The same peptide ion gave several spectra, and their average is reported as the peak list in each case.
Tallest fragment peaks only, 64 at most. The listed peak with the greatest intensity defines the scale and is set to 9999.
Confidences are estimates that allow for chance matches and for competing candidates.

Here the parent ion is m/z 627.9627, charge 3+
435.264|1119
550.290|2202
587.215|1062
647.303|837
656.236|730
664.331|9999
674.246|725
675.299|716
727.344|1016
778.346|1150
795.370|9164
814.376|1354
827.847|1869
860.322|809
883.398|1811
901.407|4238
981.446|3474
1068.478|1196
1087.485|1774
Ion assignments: [(435.26, "y3"), (550.29, "y4"), (587.22, "int PQC(+57.02)NS"), (647.30, "y5-NH3"), (664.33, "y5"), (674.25, "int PQC(+57.02)NSS"), (727.34, "b6"), (778.35, "y6-NH3"), (795.37, "y6"), (814.38, "b7"), (827.85, "y13++"), (883.40, "b8-H2O"), (901.41, "b8"), (981.45, "y7"), (1068.48, "y8"), (1087.49, "b9")]
Sequence: KVPQC(+57.02)NSSWMNDFIR [99%]
Modifications: carbamidomethylation on C5
Elemental formula: C81H124N24O24S2
Matched intensity: 95%
Order taken from the database: K1-V2, P3-N6, F13-R15

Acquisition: Species sampled: Zea mays. Fragmentation type: CID.